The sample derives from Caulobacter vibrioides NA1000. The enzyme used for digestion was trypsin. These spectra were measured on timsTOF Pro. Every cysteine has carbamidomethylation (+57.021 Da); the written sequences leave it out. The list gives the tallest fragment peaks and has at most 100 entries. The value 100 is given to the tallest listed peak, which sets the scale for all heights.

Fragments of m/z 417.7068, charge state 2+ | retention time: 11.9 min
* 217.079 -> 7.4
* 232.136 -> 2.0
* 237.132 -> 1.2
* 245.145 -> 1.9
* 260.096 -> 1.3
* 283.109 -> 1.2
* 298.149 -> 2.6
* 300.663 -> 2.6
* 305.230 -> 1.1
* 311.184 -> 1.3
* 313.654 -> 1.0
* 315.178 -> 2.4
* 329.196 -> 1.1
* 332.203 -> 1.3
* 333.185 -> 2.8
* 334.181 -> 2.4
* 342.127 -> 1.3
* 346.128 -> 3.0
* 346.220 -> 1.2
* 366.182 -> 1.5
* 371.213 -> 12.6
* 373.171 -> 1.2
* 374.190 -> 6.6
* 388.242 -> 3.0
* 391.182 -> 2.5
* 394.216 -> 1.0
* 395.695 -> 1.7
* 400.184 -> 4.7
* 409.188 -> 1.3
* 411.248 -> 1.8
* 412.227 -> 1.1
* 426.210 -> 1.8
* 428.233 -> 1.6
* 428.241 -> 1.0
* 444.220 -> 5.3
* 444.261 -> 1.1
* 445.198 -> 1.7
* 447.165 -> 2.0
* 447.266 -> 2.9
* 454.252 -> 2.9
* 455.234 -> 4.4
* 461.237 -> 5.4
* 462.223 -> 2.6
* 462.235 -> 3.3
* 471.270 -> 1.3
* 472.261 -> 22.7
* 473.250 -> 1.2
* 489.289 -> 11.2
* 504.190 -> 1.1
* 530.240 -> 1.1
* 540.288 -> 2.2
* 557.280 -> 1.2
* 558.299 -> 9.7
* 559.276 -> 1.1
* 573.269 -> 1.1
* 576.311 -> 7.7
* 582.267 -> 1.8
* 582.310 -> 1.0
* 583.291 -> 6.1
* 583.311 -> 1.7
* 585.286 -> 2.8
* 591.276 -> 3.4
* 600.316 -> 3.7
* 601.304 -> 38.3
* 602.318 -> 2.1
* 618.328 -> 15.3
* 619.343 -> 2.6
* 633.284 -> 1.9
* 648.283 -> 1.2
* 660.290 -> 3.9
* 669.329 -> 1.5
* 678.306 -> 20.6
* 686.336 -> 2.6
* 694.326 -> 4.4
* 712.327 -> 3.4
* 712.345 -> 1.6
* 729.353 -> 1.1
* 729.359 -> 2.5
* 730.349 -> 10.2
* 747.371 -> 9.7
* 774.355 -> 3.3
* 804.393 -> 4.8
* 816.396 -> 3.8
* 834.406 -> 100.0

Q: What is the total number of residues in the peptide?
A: 7 amino acid residues.

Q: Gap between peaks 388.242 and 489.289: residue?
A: Gap: 101.047 | Match: threonine (T) | Residue mass: 101.048

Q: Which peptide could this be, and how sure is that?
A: SEETGRR
How sure: 0.99

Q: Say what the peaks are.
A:
217.079 b2
245.145 y4++
300.663 y5-H2O++
315.178 int. TGR
346.128 b3
371.213 y3-NH3
374.190 y6++
388.242 y3
409.188 precursor-NH3++
444.220 int. ETGR
447.165 b4
471.270 y4-H2O
472.261 y4-NH3
489.289 y4
504.190 b5
600.316 y5-H2O
601.304 y5-NH3
618.328 y5
660.290 b6
729.359 y6-H2O
730.349 y6-NH3
747.371 y6
834.406 precursor

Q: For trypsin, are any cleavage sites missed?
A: The count is 1, after R6.